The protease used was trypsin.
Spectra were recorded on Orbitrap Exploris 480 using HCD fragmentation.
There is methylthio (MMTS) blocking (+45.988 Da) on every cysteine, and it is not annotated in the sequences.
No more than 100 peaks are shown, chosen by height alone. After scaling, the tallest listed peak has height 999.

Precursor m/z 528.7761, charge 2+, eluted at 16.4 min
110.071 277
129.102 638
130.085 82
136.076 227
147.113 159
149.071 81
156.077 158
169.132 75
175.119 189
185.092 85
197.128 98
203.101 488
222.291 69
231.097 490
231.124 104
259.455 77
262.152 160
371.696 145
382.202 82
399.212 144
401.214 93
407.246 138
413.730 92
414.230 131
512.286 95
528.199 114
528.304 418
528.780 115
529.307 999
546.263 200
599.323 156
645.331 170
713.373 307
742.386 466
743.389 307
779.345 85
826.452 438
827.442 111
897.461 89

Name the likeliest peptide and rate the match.
TELNSLHSR
Confidence: secure, 99%

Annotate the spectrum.
231.10 b(2), 203.10 a(2), 826.45 y(7), 713.37 y(6), 110.07 immonium H, 175.12 y(1), 262.15 y(2), 599.32 y(5), 399.21 y(3), 512.29 y(4), 413.73 y(7)++

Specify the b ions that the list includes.
b2.

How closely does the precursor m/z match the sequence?
Against the calculated m/z of 528.7753, the error is +1.6 ppm.